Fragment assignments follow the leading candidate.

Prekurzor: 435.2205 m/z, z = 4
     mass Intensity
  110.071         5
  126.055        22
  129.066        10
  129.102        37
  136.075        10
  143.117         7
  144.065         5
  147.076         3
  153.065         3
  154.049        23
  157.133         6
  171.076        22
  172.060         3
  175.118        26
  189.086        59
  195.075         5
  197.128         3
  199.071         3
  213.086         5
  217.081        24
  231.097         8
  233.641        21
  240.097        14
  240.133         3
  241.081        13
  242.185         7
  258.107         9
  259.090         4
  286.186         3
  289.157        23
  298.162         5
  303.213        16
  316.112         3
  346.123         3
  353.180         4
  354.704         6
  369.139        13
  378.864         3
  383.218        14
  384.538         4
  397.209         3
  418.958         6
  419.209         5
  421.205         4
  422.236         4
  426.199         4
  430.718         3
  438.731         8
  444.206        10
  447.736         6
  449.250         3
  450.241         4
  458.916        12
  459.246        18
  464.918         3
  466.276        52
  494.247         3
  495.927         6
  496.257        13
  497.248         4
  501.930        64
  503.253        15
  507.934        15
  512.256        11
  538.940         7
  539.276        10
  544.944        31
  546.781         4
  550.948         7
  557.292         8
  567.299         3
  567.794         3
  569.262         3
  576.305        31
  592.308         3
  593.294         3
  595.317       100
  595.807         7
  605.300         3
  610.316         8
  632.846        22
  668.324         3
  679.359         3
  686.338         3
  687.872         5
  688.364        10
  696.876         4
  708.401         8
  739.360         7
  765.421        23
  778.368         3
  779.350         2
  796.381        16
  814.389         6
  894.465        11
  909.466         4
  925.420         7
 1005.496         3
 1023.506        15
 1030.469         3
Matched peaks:
| m/z | ion |
|---|---|
| 136.075 | imm(Y) |
| 189.086 | a2 |
| 199.071 | b2-H2O |
| 217.081 | b2 |
| 233.641 | y4 2+ |
| 242.185 | int LK |
| 289.157 | y5-H2O 2+ |
| 298.162 | y5 2+ |
| 346.123 | b3 |
| 354.704 | y6 2+ |
| 383.218 | y7 2+ |
| 384.538 | y10 3+ |
| 422.236 | y11 3+ |
| 430.718 | precursor-H2O 4+ |
| 438.731 | y8-H2O 2+ |
| 447.736 | y8 2+ |
| 449.250 | y4-NH3 |
| 464.918 | y12 3+ |
| 466.276 | y4 |
| 503.253 | y9-H2O 2+ |
| 507.934 | y13 3+ |
| 512.256 | y9 2+ |
| 550.948 | y14 3+ |
| 567.299 | y10-H2O 2+ |
| 567.794 | y10-NH3 2+ |
| 569.262 | b5-H2O |
| 576.305 | y10 2+ |
| 595.317 | y5 |
| 632.846 | y11 2+ |
| 687.872 | y12-H2O 2+ |
| 688.364 | y12-NH3 2+ |
| 696.876 | y12 2+ |
| 708.401 | y6 |
| 765.421 | y7 |
| 894.465 | y8 |
| 1005.496 | y9-H2O |
| 1023.506 | y9 |
| 1030.469 | b9 |
Possible peptides:
  SEEQLKEEGIEYKVG (prob. 90%)
Mods: none
Elemental formula: C75H120N18O29
Bonds covered: 11 of 14
Protein match: Dihydrolipoyl dehydrogenase, mitochondrial (DLD, P09622)
Protein positions: 405-419
Protein's organism: Homo sapiens

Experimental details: The material is from Homo sapiens. Tandem mass spectra were obtained by HCD.